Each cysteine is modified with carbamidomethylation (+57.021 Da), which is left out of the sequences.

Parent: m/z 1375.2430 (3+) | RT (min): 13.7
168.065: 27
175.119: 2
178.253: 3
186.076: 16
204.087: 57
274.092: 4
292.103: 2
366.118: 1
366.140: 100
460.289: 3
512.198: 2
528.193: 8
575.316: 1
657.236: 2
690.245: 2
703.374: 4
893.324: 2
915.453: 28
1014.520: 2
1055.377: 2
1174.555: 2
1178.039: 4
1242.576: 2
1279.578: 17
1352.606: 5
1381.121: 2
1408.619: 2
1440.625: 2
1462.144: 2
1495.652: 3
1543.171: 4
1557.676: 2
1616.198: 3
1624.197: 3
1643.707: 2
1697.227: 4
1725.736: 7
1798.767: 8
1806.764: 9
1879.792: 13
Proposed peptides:
#1 GLTFQQNASSM[+15.9949]CVPDQDTAIR carrying about 1769 Da of N-glycan of unsettled composition - 0.90
Neutral mass: 4122.707 Da
Ion assignments:
168.065: 27 oxonium HexNAc-2H2O
175.119: 2 y1
178.253: 3 ?
186.076: 16 oxonium HexNAc-H2O
204.087: 57 oxonium HexNAc
274.092: 4 ?
292.103: 2 ?
366.118: 1 ?
366.140: 100 oxonium HexHexNAc
460.289: 3 y4
512.198: 2 oxonium HexHexNAcFuc
528.193: 8 oxonium Hex2HexNAc
575.316: 1 y5
657.236: 2 ?
690.245: 2 ?
703.374: 4 y6
893.324: 2 ?
915.453: 28 y8
1014.520: 2 y9
1055.377: 2 ?
1174.555: 2 y10
1178.039: 4 Y0^2+
1242.576: 2 ?
1279.578: 17 Y1^2+
1352.606: 5 Y1+Fuc^2+
1381.121: 2 Y2^2+
1408.619: 2 y12
1440.625: 2 b13
1462.144: 2 Y3^2+
1495.652: 3 y13
1543.171: 4 Y4^2+
1557.676: 2 ?
1616.198: 3 ?
1624.197: 3 Y5^2+
1643.707: 2 ?
1697.227: 4 ?
1725.736: 7 ?
1798.767: 8 ?
1806.764: 9 ?
1879.792: 13 ?

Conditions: The analysed material came from Homo sapiens. Conditions of this sample: material: blood plasma IgG; clinical group: healthy control. Proteins were proteolysed with trypsin. These are HCD spectra acquired on Orbitrap Fusion Lumos.